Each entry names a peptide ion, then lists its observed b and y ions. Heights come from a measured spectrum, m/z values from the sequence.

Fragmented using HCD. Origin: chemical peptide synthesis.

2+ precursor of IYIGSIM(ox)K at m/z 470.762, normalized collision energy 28
147.113 20 y1; 277.155 53 b2; 294.148 15 y2; 332.689 3 y6^2; 390.239 1 b3;
407.232 5 y3; 494.264 6 y4; 551.286 52 y5; 664.370 100 y6; 827.433 34 y7

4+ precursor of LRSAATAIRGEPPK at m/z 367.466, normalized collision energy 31
147.113 20 y1; 171.113 8 y3^2; 179.116 4 b3^2; 214.634 5 b4^2; 244.166 51 y2;
250.153 2 b5^2; 270.192 19 b2; 300.677 3 b6^2; 341.218 79 y3; 357.224 39 b3;
370.880 6 y11^3; 398.737 41 y7^2; 428.262 100 b4; 434.256 71 y8^2; 484.780 47 y9^2;
499.299 69 b5; 520.298 11 y10^2; 555.817 11 y11^2; 563.820 3 b11^2; 600.346 20 b6;
671.383 4 b7; 683.383 4 y6; 796.468 3 y7; 867.505 4 y8

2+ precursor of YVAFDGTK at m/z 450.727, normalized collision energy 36
147.113 31 y1; 248.160 24 y2; 263.139 18 b2; 305.182 100 y3; 334.176 1 b3;
420.209 47 y4; 567.277 27 y5; 638.314 82 y6; 737.383 15 y7

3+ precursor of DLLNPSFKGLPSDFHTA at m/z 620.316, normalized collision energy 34
191.103 8 y2; 229.118 100 b2; 328.162 20 y3; 342.202 21 b3; 387.674 24 y7^2;
456.245 5 b4; 475.230 11 y4; 536.775 2 y10^2; 590.257 2 y5; 610.309 2 y11^2;
653.825 3 y12^2; 677.289 4 y6; 702.351 27 y13^2; 759.373 10 y14^2; 774.342 27 y7;
815.915 6 y15^2; 887.426 2 y8; 944.447 8 y9; 972.515 5 b9; 1072.542 2 y10

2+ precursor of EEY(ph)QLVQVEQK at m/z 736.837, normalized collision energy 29
147.113 13 y1; 259.092 11 b2; 275.171 18 y2; 404.214 29 y3; 486.280 2 y8^2;
502.122 10 b3; 503.282 41 y4; 630.181 8 b4; 631.341 100 y5; 730.409 81 y6;
743.265 12 b5; 842.333 6 b6; 843.493 45 y7; 970.392 2 b7; 971.552 16 y8;
1214.582 20 y9

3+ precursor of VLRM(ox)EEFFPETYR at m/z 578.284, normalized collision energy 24
175.119 3 y1; 213.160 1 b2; 333.166 57 y5^2; 387.694 7 b6^2; 406.701 12 y6^2;
439.230 5 y3; 461.229 13 b7^2; 534.763 8 b8^2; 568.273 8 y4; 645.339 2 b5;
665.325 100 y5; 760.846 3 y11^2; 774.381 11 b6; 812.394 10 y6; 817.388 1 y12^2;
921.450 31 b7; 959.462 4 y7; 1068.518 17 b8

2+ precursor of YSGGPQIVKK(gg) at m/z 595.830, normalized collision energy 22
251.103 35 b2; 261.156 51 y1; 308.124 6 b3; 365.146 30 b4; 389.251 94 y2;
413.761 53 y6^2; 442.272 21 y7^2; 462.198 2 b5; 470.782 100 y8^2; 488.319 75 y3;
514.298 55 y9^2; 590.257 16 b6; 601.403 31 y4; 703.341 32 b7; 729.462 7 y5;
802.409 46 b8; 826.515 62 y6; 883.536 23 y7; 930.504 23 b9; 940.557 63 y8;
1027.589 23 y9